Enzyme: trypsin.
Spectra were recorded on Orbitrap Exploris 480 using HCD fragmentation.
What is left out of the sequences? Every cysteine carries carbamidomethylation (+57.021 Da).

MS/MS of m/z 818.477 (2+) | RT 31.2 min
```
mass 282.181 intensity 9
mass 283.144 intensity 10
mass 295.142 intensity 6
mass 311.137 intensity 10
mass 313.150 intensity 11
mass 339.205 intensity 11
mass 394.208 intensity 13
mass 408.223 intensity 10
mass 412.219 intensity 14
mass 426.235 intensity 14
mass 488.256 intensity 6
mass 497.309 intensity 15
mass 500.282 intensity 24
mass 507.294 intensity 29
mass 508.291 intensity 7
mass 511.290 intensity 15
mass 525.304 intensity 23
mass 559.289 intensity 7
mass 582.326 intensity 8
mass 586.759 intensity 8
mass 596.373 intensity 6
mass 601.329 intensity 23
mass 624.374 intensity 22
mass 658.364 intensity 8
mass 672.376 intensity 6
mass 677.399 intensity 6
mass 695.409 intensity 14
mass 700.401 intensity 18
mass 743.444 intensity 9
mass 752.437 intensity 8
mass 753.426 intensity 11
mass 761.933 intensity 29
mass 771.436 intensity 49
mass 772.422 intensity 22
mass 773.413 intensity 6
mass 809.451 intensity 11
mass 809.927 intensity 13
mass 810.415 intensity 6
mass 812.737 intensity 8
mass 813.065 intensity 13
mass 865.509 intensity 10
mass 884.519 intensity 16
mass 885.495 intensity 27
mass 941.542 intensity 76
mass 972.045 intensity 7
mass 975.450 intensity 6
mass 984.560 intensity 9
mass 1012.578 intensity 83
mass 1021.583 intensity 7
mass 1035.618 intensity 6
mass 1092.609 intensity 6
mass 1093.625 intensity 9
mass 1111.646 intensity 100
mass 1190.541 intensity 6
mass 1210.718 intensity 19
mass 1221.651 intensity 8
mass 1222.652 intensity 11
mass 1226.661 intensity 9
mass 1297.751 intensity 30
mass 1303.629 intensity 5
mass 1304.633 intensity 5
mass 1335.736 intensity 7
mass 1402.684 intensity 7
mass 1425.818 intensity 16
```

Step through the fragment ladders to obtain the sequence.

For precursor m/z 818.477 and charge 2+: neutral mass 1634.939 Da.

Series: y; read from: C-terminus; start: water plus a proton (19.018):
y 500.282: +481.264 = a gap of unknown composition
y 601.329: +101.047 = T
y 700.401: +99.072 = V
y 771.436: +71.035 = A
y 884.519: +113.083 = L/I
y 941.542: +57.023 = G
y 1012.578: +71.036 = A
y 1111.646: +99.068 = V
y 1210.718: +99.072 = V
y 1297.751: +87.033 = S
y 1425.818: +128.067 = Q
From the end of the y ladder to the whole peptide (MH+): 210.13 = tentatively L/I + P, order unknown

b series, reading in from the N-terminus, initial value a proton (1.007):
b 339.205: +338.198 = a gap of unknown composition
b 426.235: +87.030 = S
b 525.304: +99.069 = V
b 624.374: +99.070 = V
b 695.409: +71.035 = A
b 752.437: +57.028 = G
b 865.509: +113.072 = L/I
b 1035.618: +170.109 = tentatively A + V, or G + L/I, order unknown

Combined: (210.13 Da)QSVVAGLAVT(481.264 Da). These steps give only the mass of each gap. Leu and Ile weigh the same, so both are written L.

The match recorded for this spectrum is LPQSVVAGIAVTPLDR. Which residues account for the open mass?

- LP: calculated 210.137, observed 210.13
- PLDR: calculated 481.265, observed 481.264
Peptide mass: 1634.936 Da (calculated).

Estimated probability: 0.99
Ion assignments: y4+ at 500.282, y5+ at 601.329, y6+ at 700.401, y7+ at 771.436, y8+ at 884.519, y9+ at 941.542, y10+ at 1012.578, y11+ at 1111.646, y12+ at 1210.718, y13+ at 1297.751, y14+ at 1425.818, y15++ at 761.933, b3+ at 339.205, b4+ at 426.235, b5+ at 525.304, b6+ at 624.374, b7+ at 695.409, b8+ at 752.437, b9+ at 865.509, b11+ at 1035.618, y7-H2O+ at 753.426, y11-H2O+ at 1093.625, b4-H2O+ at 408.223, b5-H2O+ at 507.294, b7-H2O+ at 677.399, a5+ at 497.309, a6+ at 596.373, int PQS-H2O at 295.142, int PQS at 313.150, int PQSV at 412.219, int PQSVV at 511.290, int PQSVVA at 582.326